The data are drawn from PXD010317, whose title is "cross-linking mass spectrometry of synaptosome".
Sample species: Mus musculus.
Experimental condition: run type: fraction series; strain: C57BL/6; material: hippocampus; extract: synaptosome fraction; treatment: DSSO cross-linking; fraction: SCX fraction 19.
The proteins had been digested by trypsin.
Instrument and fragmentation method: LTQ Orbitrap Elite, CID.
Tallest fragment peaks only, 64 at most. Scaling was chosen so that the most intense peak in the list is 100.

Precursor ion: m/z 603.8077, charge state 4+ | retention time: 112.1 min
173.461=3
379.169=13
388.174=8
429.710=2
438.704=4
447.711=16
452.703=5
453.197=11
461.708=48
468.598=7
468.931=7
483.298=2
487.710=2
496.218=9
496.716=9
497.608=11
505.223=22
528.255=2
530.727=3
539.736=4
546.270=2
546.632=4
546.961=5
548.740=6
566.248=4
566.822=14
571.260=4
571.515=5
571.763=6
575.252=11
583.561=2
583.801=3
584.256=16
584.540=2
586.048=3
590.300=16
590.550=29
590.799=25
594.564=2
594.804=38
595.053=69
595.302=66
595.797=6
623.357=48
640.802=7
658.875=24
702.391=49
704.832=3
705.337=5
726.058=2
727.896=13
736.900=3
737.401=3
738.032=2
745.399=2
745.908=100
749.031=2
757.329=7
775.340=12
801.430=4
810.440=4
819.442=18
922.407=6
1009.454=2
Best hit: ERLM[+15.9949]NDFSSALNNFQVVQRK
Confidence in the match: 90%
Mods: oxidation on M4
Mass error: +0.0 ppm
Share of listed intensity explained: 57%
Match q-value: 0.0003
From protein: Syntaxin-12 (Stx12, Q9ER00)
Position in protein: 104-123
Protein's organism: Mus musculus
Precursor neutral mass: 2411.202 Da
Peak labels:
623.357	y10^2+
658.875	y11^2+ +A
702.391	y12^2+ +S
468.598	y12^3+
745.908	y13^2+ +S
497.608	y13^3+
819.442	y14^2+ +F
546.632	y14^3+
546.270	b4
775.340	b6 +ND
388.174	b6^2+
922.407	b7 +F
461.708	b7^2+
505.223	b8^2+ +S
548.740	b9^2+ +S
584.256	b10^2+ +A
640.802	b11^2+ +L
736.900	y13-H2O^2+
737.401	y13-NH3^2+
810.440	y14-H2O^2+
528.255	b4-H2O
757.329	b6-H2O
379.169	b6-H2O^2+
452.703	b7-H2O^2+
453.197	b7-NH3^2+
496.218	b8-H2O^2+
496.716	b8-NH3^2+
539.736	b9-H2O^2+
575.252	b10-H2O^2+
468.931	y12^3+ isotope